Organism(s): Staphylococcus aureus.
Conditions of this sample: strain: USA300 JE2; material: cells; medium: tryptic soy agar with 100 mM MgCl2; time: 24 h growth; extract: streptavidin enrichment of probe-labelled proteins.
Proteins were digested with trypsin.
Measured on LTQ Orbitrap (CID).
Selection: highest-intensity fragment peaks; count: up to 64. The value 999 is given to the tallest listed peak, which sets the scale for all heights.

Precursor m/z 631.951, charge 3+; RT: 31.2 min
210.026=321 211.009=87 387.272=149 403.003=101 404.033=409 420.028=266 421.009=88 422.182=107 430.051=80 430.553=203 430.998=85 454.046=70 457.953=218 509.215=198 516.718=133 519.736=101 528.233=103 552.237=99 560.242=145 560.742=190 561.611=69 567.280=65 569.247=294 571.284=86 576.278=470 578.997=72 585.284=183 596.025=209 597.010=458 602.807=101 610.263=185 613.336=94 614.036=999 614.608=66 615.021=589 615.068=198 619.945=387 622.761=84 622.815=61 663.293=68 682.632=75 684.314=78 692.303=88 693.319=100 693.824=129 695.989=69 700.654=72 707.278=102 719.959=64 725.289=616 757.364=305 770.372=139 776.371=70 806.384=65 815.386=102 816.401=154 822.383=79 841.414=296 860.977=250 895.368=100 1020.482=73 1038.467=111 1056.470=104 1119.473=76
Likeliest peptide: QGIANSWPDSIDTSC[Carbamidomethyl]SR (90%)
Chemical formula: C77H120N24O30S; Share of listed intensity explained: 23%; Bonds covered: 7 of 16; Species: Staphylococcus aureus; Precursor neutral mass: 1892.831 Da
Assigned peaks: y3 = 422.182 | y4 = 509.215 | y5 = 610.263 | y6 = 725.289 | y10^2 = 569.247 | b6 = 571.284 | b7 = 757.364 | b10 = 1056.470 | y6-H2O = 707.278 | y10-H2O = 1119.473 | y10-H2O^2 = 560.242 | b10-H2O = 1038.467 | int(PDSID) = 528.233 | y10-H2O^2+i = 560.742